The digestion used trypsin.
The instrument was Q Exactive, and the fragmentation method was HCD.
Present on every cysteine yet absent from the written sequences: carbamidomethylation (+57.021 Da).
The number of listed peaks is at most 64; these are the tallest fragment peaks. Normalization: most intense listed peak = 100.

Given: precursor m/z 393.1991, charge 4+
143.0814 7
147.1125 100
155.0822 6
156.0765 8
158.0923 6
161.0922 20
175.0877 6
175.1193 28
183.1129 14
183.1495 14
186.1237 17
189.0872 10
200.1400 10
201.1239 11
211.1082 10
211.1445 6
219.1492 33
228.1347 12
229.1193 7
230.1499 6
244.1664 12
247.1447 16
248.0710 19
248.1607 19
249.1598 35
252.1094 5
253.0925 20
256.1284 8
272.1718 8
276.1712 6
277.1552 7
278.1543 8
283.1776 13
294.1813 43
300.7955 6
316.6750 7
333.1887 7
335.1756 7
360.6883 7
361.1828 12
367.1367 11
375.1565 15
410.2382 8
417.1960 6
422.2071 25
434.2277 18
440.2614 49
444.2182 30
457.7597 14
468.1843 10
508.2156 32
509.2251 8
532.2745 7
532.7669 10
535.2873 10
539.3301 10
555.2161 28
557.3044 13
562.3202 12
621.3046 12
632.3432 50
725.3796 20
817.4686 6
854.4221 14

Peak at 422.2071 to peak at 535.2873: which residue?
A gap of 113.0802 fits leucine or isoleucine (L/I), residue mass 113.0841.

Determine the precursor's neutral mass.
Taking the proton mass 1.00728 off the m/z and then multiplying by 4 gives 1568.767 Da.

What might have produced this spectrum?
TSTNHDPGKPLSGMK
P(correct): 0.99

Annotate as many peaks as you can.
147.1125 → y1
161.0922 → a2
189.0872 → b2
278.1543 → y2
283.1776 → internal-PGK
316.6750 → y6++
335.1756 → y3
367.1367 → internal-NHD
422.2071 → y4
457.7597 → y9++
468.1843 → internal-TNHD
535.2873 → y5
632.3432 → y6
817.4686 → y8

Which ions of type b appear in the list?
b2.

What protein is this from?
Ubiquinone biosynthesis O-methyltransferase, mitochondrial (Coq3, Q63159), residues 135 to 149.

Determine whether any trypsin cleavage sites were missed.
No, none.

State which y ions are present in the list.
y1, y2, y3, y4, y5, y6, y8 and y9.